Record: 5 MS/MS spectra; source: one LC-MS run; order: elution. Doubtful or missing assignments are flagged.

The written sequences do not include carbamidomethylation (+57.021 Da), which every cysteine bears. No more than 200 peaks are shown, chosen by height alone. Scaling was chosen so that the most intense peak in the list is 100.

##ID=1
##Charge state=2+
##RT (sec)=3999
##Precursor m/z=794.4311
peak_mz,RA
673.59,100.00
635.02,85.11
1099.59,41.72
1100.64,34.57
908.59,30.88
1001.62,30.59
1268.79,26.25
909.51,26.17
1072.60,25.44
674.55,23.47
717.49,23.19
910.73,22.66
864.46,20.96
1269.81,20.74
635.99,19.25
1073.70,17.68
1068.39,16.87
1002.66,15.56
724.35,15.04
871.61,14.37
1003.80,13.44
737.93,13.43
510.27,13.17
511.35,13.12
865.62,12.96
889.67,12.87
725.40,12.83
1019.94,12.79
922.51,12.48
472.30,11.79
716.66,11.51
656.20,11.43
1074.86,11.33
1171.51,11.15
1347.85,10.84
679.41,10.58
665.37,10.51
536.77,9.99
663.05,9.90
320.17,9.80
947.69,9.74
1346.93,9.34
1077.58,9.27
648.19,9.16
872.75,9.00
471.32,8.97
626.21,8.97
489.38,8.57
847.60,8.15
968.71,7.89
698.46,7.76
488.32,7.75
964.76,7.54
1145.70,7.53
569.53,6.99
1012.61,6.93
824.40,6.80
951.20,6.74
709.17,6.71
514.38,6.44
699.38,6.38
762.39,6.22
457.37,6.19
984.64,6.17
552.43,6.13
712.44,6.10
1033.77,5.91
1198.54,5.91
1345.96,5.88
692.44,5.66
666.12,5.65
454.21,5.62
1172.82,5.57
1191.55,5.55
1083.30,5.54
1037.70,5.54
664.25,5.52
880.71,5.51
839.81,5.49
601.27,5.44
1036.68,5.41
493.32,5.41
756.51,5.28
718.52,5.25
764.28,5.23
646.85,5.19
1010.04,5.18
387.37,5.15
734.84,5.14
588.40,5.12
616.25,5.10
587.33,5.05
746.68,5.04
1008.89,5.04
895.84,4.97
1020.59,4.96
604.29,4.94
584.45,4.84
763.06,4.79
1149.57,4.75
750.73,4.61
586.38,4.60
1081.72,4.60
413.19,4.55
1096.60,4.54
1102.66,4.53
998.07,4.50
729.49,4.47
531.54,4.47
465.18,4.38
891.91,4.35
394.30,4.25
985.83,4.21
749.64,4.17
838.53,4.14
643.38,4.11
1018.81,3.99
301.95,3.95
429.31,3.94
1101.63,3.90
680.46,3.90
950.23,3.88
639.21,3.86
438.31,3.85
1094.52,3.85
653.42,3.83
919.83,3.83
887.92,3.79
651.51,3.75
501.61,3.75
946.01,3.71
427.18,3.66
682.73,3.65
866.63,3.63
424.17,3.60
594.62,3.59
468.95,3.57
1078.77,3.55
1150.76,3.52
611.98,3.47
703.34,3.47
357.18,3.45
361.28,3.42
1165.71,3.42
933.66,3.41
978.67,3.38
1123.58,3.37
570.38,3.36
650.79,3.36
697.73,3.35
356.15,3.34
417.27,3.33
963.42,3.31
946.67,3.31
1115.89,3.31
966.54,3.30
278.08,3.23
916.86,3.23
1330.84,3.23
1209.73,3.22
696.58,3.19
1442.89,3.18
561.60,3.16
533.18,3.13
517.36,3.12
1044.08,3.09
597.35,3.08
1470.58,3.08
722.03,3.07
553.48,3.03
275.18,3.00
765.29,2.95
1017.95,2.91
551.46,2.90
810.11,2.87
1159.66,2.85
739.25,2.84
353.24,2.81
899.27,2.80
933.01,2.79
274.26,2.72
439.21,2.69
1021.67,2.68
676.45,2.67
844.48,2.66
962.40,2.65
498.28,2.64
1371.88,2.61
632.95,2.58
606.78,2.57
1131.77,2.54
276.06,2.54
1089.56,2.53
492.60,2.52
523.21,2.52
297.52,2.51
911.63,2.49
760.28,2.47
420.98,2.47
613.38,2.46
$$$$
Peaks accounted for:
- 361.28: y3
- 489.38: y4
- 604.29: y5
- 717.49: y6
- 864.46: y7
- 1001.62: y8
- 1072.60: y9
- 536.77: y9++
- 1268.79: y11
- 635.02: y11++
- 716.66: y12++
- 320.17: b2
- 417.27: b3
- 724.35: b6
- 871.61: b7
- 1099.59: b9
- 471.32: y4-H2O
- 472.30: y4-NH3
- 498.28: b4-H2O
- 966.54: b8-H2O
- 488.32: a4
- 718.52: y6 M+1
- 865.62: y7 M+1
- 872.75: b7 M+1
- 1002.66: y8 M+1
- 1073.70: y9 M+1
- 1100.64: b9 M+1
- 1269.81: y11 M+1
Peptide: K[+27.9949]YPVAHFIDQTLK - 0.50; [+27.9949]-KYPVAHFIDQTLK - 0.35
The doubt is over which residue is modified.

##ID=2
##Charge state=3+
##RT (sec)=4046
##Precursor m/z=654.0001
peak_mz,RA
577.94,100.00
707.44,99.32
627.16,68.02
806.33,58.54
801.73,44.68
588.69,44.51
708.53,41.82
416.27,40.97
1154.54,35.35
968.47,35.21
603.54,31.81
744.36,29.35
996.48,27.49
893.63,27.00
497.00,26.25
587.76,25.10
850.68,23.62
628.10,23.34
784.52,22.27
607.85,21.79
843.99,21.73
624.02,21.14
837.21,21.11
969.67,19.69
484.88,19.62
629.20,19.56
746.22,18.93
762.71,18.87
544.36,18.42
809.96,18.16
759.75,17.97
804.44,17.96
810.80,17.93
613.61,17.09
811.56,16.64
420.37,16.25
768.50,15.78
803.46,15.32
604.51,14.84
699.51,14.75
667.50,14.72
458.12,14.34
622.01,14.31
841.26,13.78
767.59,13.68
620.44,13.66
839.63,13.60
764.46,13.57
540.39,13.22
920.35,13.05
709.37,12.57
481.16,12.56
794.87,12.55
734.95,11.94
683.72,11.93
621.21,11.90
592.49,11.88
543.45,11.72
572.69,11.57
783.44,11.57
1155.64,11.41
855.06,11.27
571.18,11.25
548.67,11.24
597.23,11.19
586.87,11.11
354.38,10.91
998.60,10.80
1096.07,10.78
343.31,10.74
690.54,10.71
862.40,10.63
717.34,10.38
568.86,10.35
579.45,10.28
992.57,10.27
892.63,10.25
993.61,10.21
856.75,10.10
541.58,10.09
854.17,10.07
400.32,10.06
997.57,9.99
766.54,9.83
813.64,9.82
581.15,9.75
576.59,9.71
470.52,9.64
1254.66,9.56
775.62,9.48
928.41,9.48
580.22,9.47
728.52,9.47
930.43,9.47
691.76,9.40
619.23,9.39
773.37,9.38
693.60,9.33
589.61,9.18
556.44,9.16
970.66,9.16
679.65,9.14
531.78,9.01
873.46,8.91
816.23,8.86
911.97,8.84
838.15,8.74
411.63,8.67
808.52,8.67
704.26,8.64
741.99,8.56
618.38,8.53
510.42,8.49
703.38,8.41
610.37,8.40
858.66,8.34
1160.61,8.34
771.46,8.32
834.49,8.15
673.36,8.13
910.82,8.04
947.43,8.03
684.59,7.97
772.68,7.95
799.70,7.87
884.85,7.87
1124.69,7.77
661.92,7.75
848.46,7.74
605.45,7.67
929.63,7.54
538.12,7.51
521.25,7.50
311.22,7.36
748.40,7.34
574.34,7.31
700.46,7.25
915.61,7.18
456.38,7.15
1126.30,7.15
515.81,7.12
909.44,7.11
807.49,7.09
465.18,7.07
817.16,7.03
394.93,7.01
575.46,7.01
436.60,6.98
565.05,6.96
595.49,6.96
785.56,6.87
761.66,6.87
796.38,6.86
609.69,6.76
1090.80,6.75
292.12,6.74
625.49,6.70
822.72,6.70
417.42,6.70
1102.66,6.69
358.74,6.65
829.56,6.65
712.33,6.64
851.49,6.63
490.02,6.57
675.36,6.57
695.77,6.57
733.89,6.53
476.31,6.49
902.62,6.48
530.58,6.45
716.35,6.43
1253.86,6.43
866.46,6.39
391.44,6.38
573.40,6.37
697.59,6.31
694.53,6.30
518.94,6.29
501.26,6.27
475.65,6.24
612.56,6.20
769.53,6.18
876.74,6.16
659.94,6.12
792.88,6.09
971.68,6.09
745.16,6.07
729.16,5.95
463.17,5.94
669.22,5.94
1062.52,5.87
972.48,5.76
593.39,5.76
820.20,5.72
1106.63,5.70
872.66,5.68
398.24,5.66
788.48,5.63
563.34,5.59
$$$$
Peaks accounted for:
- 416.27: y4
- 544.36: y5
- 707.44: y6
- 806.33: y7
- 992.57: y8
- 497.00: y8++
- 540.39: b4
- 420.37: b7++
- 968.47: b8
- 484.88: b8++
- 1154.54: b9
- 577.94: b9++
- 627.16: b10++
- 801.73: b13++
- 893.63: b15++
- 398.24: y4-H2O
- 788.48: y7-H2O
- 417.42: y4 M+1
- 708.53: y6 M+1
- 807.49: y7 M+1
- 1155.64: b9 M+1
Peptide: [+27.9949]-RNLQNNAEWVYQGAIR - 0.80; another sequence or form - 0.20

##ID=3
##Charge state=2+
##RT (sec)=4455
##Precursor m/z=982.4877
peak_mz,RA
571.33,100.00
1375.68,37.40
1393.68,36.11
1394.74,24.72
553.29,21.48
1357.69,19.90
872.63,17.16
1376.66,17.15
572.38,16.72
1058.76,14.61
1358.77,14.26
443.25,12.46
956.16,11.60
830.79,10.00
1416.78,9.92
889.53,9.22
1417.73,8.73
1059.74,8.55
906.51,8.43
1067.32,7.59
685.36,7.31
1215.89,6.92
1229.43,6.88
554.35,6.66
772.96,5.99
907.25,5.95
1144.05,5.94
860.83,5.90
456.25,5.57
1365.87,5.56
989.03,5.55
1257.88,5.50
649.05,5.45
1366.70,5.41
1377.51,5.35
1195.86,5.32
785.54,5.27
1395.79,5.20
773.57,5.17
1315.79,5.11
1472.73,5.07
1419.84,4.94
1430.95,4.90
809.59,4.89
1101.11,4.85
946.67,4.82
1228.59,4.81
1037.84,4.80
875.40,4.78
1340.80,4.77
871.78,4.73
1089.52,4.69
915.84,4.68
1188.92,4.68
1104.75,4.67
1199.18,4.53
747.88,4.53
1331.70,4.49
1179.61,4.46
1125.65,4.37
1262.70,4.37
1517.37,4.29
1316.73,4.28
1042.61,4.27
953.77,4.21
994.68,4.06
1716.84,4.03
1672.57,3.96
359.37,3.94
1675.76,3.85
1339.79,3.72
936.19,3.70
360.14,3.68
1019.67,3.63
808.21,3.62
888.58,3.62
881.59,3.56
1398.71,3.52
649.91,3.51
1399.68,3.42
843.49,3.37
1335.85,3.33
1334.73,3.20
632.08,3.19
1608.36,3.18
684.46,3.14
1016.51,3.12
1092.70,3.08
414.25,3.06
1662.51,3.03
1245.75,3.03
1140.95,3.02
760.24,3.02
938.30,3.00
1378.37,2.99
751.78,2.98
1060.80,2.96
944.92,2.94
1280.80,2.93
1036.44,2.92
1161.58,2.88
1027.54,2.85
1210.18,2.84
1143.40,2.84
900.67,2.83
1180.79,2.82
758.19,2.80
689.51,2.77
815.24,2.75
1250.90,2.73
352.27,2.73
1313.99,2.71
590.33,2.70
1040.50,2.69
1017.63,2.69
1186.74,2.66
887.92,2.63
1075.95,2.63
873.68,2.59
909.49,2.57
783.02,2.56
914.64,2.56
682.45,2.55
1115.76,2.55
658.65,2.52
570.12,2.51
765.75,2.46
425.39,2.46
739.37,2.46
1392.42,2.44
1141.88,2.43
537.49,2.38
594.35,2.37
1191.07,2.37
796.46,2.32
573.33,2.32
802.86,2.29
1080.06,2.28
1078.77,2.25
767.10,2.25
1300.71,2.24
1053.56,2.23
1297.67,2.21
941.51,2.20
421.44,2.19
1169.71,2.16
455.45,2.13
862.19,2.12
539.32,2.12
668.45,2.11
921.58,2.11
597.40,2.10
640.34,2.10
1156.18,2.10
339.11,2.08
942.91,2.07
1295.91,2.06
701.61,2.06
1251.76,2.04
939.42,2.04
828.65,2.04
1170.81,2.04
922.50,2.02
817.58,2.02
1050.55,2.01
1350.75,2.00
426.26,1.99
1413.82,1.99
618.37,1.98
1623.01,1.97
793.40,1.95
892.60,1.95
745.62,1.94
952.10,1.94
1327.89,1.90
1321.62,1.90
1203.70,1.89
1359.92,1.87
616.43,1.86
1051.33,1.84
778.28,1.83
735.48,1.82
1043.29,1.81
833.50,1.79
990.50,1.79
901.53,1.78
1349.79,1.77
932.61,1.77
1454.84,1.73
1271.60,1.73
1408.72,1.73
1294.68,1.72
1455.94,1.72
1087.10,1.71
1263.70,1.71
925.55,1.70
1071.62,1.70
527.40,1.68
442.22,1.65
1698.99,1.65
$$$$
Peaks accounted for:
- 571.33: y5
- 684.46: y6
- 785.54: y7
- 872.63: y8
- 1058.76: y9
- 1186.74: y10
- 1315.79: y11
- 1416.78: y12
- 830.79: y14++
- 906.51: b7
- 1092.70: b8
- 1179.61: b9
- 1280.80: b10
- 1393.68: b11
- 1716.84: b14
- 553.29: y5-H2O
- 1297.67: y11-H2O
- 1398.71: y12-H2O
- 889.53: b7-NH3
- 1161.58: b9-H2O
- 1262.70: b10-H2O
- 1375.68: b11-H2O
- 1472.73: b12-H2O
- 572.38: y5 M+1
- 873.68: y8 M+1
- 1059.74: y9 M+1
- 1180.79: b9 M+1
- 1316.73: y11 M+1
- 1394.74: b11 M+1
- 1417.73: y12 M+1
Peptide: [+27.9949]-YLDKTEQWSTLPPETK - 0.90
Mods: formylation on the N-terminus; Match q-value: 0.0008

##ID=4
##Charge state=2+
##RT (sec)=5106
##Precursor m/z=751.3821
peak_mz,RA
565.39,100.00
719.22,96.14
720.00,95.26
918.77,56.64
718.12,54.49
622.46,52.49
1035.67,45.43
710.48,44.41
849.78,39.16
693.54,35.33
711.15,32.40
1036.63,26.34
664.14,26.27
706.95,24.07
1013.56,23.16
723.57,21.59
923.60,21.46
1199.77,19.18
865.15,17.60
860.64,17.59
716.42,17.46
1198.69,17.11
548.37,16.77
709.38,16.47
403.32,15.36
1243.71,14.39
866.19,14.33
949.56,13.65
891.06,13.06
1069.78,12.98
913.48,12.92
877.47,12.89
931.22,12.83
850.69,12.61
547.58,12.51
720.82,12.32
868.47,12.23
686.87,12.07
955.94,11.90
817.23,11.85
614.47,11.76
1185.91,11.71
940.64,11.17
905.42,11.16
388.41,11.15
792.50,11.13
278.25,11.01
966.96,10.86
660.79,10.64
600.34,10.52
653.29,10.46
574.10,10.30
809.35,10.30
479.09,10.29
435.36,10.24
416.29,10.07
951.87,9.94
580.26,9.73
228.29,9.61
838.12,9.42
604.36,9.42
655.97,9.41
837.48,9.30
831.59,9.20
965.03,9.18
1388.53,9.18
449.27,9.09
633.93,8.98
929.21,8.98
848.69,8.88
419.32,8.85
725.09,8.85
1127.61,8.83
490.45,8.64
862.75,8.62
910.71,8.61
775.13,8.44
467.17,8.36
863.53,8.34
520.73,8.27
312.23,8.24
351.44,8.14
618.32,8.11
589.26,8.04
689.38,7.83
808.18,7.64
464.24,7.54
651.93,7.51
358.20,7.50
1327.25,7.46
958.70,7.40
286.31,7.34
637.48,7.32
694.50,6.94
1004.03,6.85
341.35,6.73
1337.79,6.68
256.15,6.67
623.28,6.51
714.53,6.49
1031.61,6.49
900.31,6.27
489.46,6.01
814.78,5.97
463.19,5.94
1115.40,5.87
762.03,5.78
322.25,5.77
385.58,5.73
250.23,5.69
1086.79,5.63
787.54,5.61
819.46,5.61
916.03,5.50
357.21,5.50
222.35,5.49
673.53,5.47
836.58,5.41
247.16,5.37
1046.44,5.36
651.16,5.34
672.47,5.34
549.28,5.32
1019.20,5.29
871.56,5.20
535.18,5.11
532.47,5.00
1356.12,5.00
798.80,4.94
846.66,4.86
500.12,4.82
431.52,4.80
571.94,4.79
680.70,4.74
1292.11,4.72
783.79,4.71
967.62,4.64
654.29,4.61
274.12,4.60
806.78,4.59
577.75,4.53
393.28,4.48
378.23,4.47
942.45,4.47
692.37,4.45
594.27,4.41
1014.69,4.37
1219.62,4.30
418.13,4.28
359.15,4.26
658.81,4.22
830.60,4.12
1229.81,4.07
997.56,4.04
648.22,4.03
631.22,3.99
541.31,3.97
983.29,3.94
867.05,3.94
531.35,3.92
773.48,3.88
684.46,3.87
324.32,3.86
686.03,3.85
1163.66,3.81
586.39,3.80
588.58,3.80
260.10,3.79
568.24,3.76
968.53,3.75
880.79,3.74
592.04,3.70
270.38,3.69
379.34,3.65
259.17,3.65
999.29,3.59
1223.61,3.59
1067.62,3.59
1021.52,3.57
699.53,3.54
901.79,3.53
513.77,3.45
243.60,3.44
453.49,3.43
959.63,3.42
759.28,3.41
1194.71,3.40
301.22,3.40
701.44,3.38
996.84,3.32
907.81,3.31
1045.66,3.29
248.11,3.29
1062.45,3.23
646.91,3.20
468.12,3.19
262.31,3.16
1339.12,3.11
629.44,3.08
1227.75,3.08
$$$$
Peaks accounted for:
- 388.41: y3
- 622.46: y5
- 693.54: y6
- 792.50: y7
- 849.78: y8
- 1035.67: y9
- 1198.69: y10
- 664.14: y11++
- 467.17: b3
- 653.29: b4
- 710.48: b5
- 967.62: b8
- 1227.75: b10
- 831.59: y8-H2O
- 286.31: b2-H2O
- 449.27: b3-H2O
- 692.37: b5-H2O
- 949.56: b8-H2O
- 1337.79: b11-H2O
- 468.12: b3 M+1
- 623.28: y5 M+1
- 654.29: b4 M+1
- 694.50: y6 M+1
- 850.69: y8 M+1
- 1036.63: y9 M+1
Peptide: [+27.9949]-M[+15.9949]KYWGVASFLQK - 0.90
Mods: formylation on the N-terminus and oxidation on M1; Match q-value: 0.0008

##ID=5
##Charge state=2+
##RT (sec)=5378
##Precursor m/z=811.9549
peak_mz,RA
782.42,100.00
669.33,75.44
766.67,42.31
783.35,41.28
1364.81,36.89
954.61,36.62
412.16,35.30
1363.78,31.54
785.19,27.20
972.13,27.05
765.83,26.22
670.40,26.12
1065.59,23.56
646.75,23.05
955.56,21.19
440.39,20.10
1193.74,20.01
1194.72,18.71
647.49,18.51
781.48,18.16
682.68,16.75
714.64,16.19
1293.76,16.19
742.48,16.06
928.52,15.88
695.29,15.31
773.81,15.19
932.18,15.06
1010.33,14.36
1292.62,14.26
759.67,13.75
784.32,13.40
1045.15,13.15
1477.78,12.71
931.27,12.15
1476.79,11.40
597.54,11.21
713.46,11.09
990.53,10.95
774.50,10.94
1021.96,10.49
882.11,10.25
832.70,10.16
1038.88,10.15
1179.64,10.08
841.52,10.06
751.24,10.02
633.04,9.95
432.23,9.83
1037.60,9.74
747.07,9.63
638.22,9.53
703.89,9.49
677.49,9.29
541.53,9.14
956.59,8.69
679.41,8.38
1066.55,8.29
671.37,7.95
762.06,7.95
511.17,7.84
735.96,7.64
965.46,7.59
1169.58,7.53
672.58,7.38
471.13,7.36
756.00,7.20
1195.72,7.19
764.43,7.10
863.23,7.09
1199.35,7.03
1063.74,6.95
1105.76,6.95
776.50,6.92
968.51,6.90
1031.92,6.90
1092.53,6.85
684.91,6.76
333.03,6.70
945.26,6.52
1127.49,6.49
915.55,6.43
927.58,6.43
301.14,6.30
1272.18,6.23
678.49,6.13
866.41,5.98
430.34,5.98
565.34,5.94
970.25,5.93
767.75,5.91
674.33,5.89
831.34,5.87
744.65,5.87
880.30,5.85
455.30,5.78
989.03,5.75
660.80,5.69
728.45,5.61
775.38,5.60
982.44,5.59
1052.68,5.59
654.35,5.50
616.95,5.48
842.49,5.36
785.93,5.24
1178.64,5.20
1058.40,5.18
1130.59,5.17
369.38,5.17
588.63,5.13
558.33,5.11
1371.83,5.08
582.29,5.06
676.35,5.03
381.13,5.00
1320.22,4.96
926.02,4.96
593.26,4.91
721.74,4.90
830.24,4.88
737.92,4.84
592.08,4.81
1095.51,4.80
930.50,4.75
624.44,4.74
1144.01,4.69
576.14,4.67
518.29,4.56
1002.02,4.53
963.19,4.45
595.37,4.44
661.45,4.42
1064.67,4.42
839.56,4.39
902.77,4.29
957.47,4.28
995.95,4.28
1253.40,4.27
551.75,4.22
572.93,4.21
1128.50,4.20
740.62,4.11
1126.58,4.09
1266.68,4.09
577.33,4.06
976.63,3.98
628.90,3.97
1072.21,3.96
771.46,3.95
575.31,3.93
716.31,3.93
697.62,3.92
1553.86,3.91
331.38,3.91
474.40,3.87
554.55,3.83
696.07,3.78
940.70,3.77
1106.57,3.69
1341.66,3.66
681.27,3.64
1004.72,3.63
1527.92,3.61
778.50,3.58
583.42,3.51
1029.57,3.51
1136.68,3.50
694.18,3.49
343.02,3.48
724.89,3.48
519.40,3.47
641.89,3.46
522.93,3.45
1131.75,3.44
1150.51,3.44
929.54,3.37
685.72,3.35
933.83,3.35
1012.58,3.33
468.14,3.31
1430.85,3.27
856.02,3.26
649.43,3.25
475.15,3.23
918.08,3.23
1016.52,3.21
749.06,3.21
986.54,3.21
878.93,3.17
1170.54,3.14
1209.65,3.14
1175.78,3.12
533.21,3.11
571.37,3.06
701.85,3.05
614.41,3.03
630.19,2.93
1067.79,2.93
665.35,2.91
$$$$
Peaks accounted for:
- 430.34: y4
- 558.33: y5
- 841.52: y7
- 954.61: y8
- 669.33: b6
- 782.42: b7
- 440.39: b8++
- 1065.59: b9
- 1193.74: b10
- 597.54: b10++
- 1292.62: b11
- 1363.78: b12
- 1476.79: b13
- 764.43: b7-H2O
- 1037.60: a9
- 670.40: b6 M+1
- 783.35: b7 M+1
- 842.49: y7 M+1
- 955.56: y8 M+1
- 1066.55: b9 M+1
- 1194.72: b10 M+1
- 1477.78: b13 M+1
Peptide: [+27.9949]-RAQLGDLPWQVAIK - 0.45; another sequence or form - 0.55

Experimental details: Organism of origin: Homo sapiens. Conditions of this sample: material: blood plasma, immunodepleted of 14 abundant proteins. Protein cleavage by trypsin. Fragmentation by CID; spectra measured on LTQ Orbitrap Elite. Fragment masses are of low resolution, good to about 0.5 m/z.